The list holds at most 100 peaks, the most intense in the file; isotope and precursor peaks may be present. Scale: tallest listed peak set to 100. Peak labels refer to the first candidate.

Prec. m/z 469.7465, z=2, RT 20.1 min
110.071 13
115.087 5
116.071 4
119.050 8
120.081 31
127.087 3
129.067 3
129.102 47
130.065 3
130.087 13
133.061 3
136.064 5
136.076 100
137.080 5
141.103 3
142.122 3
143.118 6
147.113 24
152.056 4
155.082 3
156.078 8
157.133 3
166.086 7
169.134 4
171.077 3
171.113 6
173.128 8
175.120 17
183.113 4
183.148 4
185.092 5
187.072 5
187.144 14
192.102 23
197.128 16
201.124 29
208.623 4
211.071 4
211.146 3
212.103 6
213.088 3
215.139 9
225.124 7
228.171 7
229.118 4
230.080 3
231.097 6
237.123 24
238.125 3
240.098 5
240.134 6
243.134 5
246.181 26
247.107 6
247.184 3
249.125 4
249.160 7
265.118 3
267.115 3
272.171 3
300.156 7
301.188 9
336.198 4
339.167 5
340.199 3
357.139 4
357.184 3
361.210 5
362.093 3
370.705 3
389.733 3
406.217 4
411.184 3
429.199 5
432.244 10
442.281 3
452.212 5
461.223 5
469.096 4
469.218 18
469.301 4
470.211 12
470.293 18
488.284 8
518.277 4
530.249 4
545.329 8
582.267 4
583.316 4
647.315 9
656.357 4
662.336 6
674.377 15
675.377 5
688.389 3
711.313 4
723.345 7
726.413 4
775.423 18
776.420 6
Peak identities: 129.102 = y1-H2O; 130.087 = y1-NH3; 136.076 = imm. Y; 137.080 = imm. Y isotope; 147.113 = y1; 228.171 = y2-H2O; 237.123 = a2; 238.125 = a2 isotope; 246.181 = y2; 247.107 = b2-H2O; 247.184 = y2 isotope; 265.118 = b2; 300.156 = LAD internal; 361.210 = y3; 429.199 = ELAD internal; 432.244 = y4; 461.223 = p-NH3^2+; 545.329 = y5; 656.357 = y6-H2O; 674.377 = y6; 675.377 = y6 isotope; 775.423 = y7; 776.420 = y7 isotope
Likeliest peptide: YTELADVK
Assignment confidence: 99%
PTMs: none
Chemical formula: C42H67N9O15
Calculated mass: 937.4757 Da
Intensity explained: 41%
Bonds covered: 7 of 7
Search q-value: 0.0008

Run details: Protease: trypsin. Fragmentation was carried out by HCD, with Q Exactive as the instrument.